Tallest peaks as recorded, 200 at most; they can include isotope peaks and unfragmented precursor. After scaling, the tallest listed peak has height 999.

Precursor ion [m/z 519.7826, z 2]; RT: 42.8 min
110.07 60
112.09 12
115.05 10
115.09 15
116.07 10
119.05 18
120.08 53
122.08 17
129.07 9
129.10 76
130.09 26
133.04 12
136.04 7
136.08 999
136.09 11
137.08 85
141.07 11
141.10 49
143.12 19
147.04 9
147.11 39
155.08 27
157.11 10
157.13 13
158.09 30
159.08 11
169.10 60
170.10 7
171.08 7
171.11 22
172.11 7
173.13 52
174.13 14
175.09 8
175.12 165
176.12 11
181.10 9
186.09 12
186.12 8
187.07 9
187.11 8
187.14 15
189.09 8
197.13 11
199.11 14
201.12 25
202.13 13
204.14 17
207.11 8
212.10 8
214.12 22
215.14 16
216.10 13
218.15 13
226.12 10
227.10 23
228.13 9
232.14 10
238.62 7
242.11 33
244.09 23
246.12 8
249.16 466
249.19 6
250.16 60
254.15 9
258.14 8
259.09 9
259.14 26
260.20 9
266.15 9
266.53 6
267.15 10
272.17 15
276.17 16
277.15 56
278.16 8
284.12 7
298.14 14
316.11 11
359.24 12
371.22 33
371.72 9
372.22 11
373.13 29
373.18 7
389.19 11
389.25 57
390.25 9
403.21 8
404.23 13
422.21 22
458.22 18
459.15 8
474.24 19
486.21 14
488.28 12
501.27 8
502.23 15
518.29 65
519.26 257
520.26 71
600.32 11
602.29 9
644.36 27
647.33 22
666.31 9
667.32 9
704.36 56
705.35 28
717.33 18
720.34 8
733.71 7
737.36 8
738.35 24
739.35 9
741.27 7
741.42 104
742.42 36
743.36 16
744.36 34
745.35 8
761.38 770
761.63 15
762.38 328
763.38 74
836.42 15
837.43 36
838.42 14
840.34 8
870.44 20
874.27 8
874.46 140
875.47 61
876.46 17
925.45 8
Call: APEPGVELAR, 90%
Precursor error: +0.1 ppm
Share of listed intensity explained: 10%
Backbone bonds with an ion: 6 of 9
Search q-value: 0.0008
Stretches of unproven order: A1-P2, G5-V6, L8-A9
What each peak is: {"175.12": "y1", "741.42": "y7", "169.10": "b2", "141.10": "a2", "742.42": "y7 iso1", "371.22": "y7 2+", "158.09": "y1-NH3", "644.36": "y6", "298.14": "b3", "488.28": "y4", "359.24": "y3", "112.09": "immonium R-NH3", "176.12": "y1 iso1", "157.11": "y1-H2O", "371.72": "y7 2+ iso1"}
Probably mixed in: YLGGEELTR (2+), giving y2 276.17, b2 277.15, y3 389.25, y4 518.29, y6 704.36, y7 761.38, y8 874.46

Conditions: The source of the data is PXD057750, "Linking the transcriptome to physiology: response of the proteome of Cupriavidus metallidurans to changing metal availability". Sampled organism(s): Cupriavidus metallidurans CH34. Sample conditions: medium: Tris-buffered mineral salt medium with sodium gluconate. Proteins were proteolysed with trypsin. Instrument: Orbitrap Exploris 480; fragmentation: HCD.